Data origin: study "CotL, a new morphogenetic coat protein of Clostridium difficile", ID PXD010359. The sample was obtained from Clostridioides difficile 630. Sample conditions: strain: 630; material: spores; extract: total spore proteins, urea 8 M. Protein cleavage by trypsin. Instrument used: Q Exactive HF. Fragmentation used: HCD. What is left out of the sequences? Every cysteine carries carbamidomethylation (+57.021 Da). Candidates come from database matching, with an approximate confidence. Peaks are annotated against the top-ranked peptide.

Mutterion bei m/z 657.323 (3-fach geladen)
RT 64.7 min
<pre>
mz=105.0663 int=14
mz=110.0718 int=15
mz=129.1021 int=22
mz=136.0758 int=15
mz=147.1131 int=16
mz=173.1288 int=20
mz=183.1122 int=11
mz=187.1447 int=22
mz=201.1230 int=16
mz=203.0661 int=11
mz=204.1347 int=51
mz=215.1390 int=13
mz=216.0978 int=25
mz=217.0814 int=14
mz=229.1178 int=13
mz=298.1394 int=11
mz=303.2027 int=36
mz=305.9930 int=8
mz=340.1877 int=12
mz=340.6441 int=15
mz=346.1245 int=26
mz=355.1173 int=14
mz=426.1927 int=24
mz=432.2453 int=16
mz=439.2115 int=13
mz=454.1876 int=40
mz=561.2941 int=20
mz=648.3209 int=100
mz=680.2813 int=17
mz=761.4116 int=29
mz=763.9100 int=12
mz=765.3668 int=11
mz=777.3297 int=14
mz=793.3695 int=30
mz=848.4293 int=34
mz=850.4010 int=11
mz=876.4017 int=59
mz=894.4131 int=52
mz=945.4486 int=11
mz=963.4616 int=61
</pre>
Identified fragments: y1+ +K = 147.1131, y2+ +G = 204.1347, y3+ +V = 303.2027, y4+ +E = 432.2453, y5+ +E = 561.2941, y6+ +S = 648.3209, y7+ +L = 761.4116, y8+ +S = 848.4293, y9+ +D = 963.4616, b4+ = 454.1876, b6+ +PE = 680.2813, b6++ = 340.6441, b7+ +L = 793.3695, b8+ +T = 894.4131, y1-H2O+ = 129.1021, y9-H2O+ = 945.4486, b8-H2O+ = 876.4017, a4+ = 426.1927, a7+ = 765.3668, internal-SL-CO = 173.1288, internal-SL-H2O = 183.1122, internal-LT-CO = 187.1447, internal-SL = 201.1230, internal-DS = 203.0661, internal-LT = 215.1390, internal-SE = 217.0814, internal-ID = 229.1178, internal-PEL = 340.1877, internal-SEE = 346.1245, internal-CGH = 355.1173, immonium H = 110.0718
Proposed peptide: VCGHPELTIDSLSEEVGK
P(correct): 99%
Monoisotopic mass: 1968.9463 Da; Bonds covered: 13 of 17; Protein's organism: Clostridioides difficile; Order not shown by the fragments: V1-H4, P5-E6